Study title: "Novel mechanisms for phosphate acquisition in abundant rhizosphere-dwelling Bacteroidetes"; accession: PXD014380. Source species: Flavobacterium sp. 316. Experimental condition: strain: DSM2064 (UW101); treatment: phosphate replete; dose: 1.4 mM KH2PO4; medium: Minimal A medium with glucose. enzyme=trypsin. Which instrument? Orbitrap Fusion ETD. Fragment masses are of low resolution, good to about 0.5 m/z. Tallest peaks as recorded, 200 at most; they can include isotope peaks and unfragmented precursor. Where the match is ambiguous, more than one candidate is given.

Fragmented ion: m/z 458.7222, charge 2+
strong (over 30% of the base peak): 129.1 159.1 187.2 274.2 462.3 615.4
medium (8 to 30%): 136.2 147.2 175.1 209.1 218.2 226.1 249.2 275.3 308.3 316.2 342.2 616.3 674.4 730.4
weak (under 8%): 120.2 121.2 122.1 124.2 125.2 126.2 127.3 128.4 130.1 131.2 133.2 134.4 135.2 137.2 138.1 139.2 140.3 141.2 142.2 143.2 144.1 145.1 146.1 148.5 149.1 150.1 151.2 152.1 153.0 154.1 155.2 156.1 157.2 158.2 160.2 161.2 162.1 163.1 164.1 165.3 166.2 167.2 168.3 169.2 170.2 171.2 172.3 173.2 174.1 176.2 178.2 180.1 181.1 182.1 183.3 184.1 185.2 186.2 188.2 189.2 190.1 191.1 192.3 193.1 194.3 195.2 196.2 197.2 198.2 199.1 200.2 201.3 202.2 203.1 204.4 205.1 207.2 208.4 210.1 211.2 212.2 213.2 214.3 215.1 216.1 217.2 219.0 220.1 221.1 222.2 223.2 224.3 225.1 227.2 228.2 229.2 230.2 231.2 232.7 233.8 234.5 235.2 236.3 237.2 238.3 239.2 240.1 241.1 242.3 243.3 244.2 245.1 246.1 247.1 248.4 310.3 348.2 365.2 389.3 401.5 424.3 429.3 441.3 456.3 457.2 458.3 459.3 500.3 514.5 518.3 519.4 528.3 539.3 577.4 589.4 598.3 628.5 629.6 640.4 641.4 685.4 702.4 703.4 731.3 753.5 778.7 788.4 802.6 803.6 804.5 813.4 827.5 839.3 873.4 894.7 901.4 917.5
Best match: SVDPEDVR
Probability: 98%
Mods: none | Chemical formula: C37H61N11O16 | Theoretical neutral mass: 915.4298 Da | Precursor error: +0.1 ppm | Explained intensity: 41% | Backbone bonds with an ion: 5 of 7 | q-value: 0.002
Ion assignments:
- 158.2: y1-NH3
- 159.1: a2
- 175.1: y1
- 187.2: b2
- 274.2: y2 or a3
- 308.3: y5 2+
- 389.3: y3
- 518.3: y4
- 519.4: y4 iso1
- 528.3: b5
- 598.3: y5-NH3
- 615.4: y5
- 616.3: y5 iso1
- 730.4: y6
- 731.3: y6 iso1